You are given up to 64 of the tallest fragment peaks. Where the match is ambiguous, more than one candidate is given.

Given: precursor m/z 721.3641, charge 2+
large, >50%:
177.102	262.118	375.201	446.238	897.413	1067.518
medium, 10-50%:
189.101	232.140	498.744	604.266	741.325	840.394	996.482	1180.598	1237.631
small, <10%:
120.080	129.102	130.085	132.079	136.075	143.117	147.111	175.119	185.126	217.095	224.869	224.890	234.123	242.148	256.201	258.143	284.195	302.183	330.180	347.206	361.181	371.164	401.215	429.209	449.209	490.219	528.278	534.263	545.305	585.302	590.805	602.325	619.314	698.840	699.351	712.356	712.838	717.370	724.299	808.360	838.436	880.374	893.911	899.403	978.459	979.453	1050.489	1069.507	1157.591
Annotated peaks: 175.119: y1 +R, 232.140: y2 +G, 361.181: y3 +E, 490.219: y4 +E, 604.266: y5 +N, 741.325: y6 +H, 371.164: y6^2+, 840.394: y7 +V, 897.413: y8 +G, 449.209: y8^2+, 996.482: y9 +V, 498.744: y9^2+, 1067.518: y10 +A, 534.263: y10^2+, 1180.598: y11 +L, 590.805: y11^2+, 1237.631: y12 +G, 619.314: y12^2+, 262.118: b2 +[Carbamidomethyl]-FG, 375.201: b3 +L, 446.238: b4 +A, 545.305: b5 +V, 602.325: b6 +G, 724.299: y6-NH3, 979.453: y9-NH3, 1050.489: y10-NH3, 177.102: a1, 234.123: a2, 347.206: a3, 712.356: parent-H2O^2+, 185.126: int(LA), 242.148: int(GLA), 284.195: int(LAV), 120.080: imm. F
Assignment: [Carbamidomethyl]-FGLAVGVHNEEGR, probable, 85%
Modified residues: carbamidomethylation on the N-terminus
Theoretical neutral mass: 1440.7110 Da
Mass error: +1.9 ppm
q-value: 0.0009
Precursor neutral mass: 1440.714 Da
Order not shown by the fragments: none

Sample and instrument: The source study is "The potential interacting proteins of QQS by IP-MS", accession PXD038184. Species of origin: Arabidopsis thaliana. Sample details: material: anthers; time: flower stage 12-15; extract: immunoprecipitate. Digestion protease: trypsin. Instrument: LTQ (fragmentation by HCD).